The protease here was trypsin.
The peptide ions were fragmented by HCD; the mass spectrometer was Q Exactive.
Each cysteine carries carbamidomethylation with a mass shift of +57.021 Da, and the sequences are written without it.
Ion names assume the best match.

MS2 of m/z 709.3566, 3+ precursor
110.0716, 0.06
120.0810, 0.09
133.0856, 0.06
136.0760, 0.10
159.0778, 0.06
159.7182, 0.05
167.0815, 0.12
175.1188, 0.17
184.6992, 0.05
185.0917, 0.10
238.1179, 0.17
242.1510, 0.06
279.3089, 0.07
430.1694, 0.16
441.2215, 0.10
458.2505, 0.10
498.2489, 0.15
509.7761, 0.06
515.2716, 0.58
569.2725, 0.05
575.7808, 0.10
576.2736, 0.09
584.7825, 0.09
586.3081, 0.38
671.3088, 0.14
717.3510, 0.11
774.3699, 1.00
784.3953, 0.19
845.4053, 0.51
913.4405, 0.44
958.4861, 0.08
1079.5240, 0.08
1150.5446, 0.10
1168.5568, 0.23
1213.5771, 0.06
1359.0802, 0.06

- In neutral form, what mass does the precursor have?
  2125.048 Da; that is (m/z − 1.00728) times 3.

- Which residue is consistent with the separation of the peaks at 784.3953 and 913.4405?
  Observed difference: 129.0452. Matching residue: glutamate (E). Residue mass: 129.0426.

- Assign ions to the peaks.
  - 175.1188: y1+
- 458.2505: y3+
- 515.2716: y4+
- 586.3081: y5+
- 717.3510: y6+
- 774.3699: y7+
- 845.4053: y8+
- 958.4861: y9+
- 430.1694: b3+
- 671.3088: b5+
- 784.3953: b6+
- 913.4405: b7+
- 1168.5568: b10+
- 584.7825: b10++
- 441.2215: y3-NH3+
- 498.2489: y4-NH3+
- 569.2725: y5-NH3+
- 1079.5240: b9-H2O+
- 1150.5446: b10-H2O+
- 575.7808: b10-H2O++
- 576.2736: b10-NH3++
- 159.0778: internal-SA
- 167.0815: internal-PS-H2O
- 185.0917: internal-PS
- 242.1510: internal-IQ
- 110.0716: imm. H
- 136.0760: imm. Y

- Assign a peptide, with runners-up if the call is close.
  - YEHIQLEPSALAGMAGPWR (99%)